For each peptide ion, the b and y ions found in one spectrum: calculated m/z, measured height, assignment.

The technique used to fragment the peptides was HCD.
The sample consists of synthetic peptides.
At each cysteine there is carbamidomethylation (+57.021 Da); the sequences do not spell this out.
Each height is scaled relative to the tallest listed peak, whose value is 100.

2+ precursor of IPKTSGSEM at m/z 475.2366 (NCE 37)
150.058 -- 100 y1
211.144 -- 11 b2
279.101 -- 5 y2
339.239 -- 6 b3
366.133 -- 2 y3
418.695 -- 13 y8^2+
423.154 -- 2 y4
440.287 -- 3 b4
510.186 -- 4 y5
527.319 -- 1 b5
584.340 -- 4 b6
611.234 -- 11 y6
671.372 -- 14 b7
739.329 -- 25 y7
800.415 -- 12 b8
836.382 -- 70 y8

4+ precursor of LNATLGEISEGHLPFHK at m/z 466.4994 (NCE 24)
147.113 -- 8 y1
228.134 -- 5 b2
299.171 -- 3 b3
351.182 -- 5 y9^3+
400.219 -- 13 b4
418.232 -- 13 y7^2+
482.754 -- 9 y8^2+
513.303 -- 4 b5
526.270 -- 100 y9^2+
528.293 -- 15 y4
570.325 -- 4 b6
582.812 -- 53 y10^2+
641.377 -- 8 y5
647.333 -- 8 y11^2+
675.844 -- 22 y12^2+
699.367 -- 15 b7
732.386 -- 6 y13^2+
1463.764 -- 3 y13

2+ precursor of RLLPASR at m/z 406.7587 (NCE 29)
175.119 -- 100 y1
215.624 -- 6 y4^2+
240.668 -- 7 b4^2+
262.151 -- 6 y2
270.192 -- 11 b2
272.166 -- 2 y5^2+
333.188 -- 5 y3
383.277 -- 63 b3
430.241 -- 90 y4
480.329 -- 1 b4
543.325 -- 63 y5
551.366 -- 60 b5
638.398 -- 49 b6
656.409 -- 88 y6